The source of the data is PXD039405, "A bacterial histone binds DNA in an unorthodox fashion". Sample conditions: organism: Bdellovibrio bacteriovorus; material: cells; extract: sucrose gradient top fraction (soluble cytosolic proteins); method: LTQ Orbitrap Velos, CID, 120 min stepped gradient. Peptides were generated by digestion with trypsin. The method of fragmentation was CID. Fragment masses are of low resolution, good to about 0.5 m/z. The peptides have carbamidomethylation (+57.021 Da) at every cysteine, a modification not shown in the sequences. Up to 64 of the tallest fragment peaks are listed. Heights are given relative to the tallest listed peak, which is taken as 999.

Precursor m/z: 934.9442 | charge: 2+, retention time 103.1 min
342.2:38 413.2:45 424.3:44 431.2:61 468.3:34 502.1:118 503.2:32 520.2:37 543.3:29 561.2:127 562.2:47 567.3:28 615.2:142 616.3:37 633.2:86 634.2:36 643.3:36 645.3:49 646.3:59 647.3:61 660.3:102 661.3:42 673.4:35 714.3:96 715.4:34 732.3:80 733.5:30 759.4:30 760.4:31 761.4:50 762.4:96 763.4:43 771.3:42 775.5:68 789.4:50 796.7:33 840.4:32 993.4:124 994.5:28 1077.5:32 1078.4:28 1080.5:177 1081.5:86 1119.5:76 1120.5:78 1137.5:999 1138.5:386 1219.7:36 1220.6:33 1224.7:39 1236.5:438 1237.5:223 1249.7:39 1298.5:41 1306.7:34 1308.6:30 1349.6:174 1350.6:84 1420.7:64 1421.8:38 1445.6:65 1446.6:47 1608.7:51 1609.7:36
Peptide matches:
1. EFTAALVGSSMDVHYNK (80%)
2. EFTAALVGSAM(ox)DVHYNK (20%)
More than one sequence is compatible with the scan.
Neutral mass: 1867.874 Da
Assigned peaks, assuming the first:
- y3, 424.3
- y4, 561.2
- y5, 660.3
- y6, 775.5
- y8, 993.4
- y9, 1080.5
- y10, 1137.5
- y11, 1236.5
- y12, 1349.6
- y13, 1420.7
- b5, 520.2
- b6, 633.2
- b7, 732.3
- b8, 789.4
- b13, 1308.6
- b14, 1445.6
- b15, 1608.7
- y4-H2O, 543.3
- y5-NH3, 643.3
- y10-H2O, 1119.5
- y10-NH3, 1120.5
- b4-H2O, 431.2
- b5-H2O, 502.1
- b6-H2O, 615.2
- b7-H2O, 714.3
- b8-H2O, 771.3
- a8, 761.4
- y4 iso1, 562.2
- b6 iso1, 634.2
- y5 iso1, 661.3
- b7-H2O iso1, 715.4
- b7 iso1, 733.5
- y8 iso1, 994.5
- y9 iso1, 1081.5
- y10 iso1, 1138.5
- y11 iso1, 1237.5
- y12 iso1, 1350.6
- y13 iso1, 1421.8
- b14 iso1, 1446.6
- b15 iso1, 1609.7